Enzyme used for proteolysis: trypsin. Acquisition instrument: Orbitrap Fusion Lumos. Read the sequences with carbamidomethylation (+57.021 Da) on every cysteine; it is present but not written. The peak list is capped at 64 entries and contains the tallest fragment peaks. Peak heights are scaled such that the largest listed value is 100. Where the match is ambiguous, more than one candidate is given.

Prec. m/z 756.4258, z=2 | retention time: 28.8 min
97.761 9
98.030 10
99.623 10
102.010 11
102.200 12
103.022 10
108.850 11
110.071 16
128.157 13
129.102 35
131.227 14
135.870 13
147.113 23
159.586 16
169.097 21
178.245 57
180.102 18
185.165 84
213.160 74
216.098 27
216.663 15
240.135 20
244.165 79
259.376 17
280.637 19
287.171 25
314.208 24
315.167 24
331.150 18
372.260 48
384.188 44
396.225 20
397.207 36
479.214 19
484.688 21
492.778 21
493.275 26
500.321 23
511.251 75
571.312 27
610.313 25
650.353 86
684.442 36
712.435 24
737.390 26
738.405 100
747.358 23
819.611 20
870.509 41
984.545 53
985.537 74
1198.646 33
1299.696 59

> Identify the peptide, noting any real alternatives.
VLTGGVDAN(+0.98)ALQKPK (very strong, 98%)

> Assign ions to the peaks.
129.102 y1-H2O
147.113 y1
185.165 a2
213.160 b2
216.098 internal-TGG
244.165 y2
314.208 b3
315.167 internal-TGGV
372.260 y3
493.275 y9^2
500.321 y4
571.312 y11^2
650.353 y13^2
684.442 y6
870.509 y8
985.537 y9
1198.646 y12
1299.696 y13

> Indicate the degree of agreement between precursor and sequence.
The m/z calculates to 756.4250, so the error is +1.0 ppm.

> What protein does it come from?
Transcription termination factor Rho (rho, A0A2D3LNI0), residues 545 to 559.

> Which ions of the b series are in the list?
b2 and b3.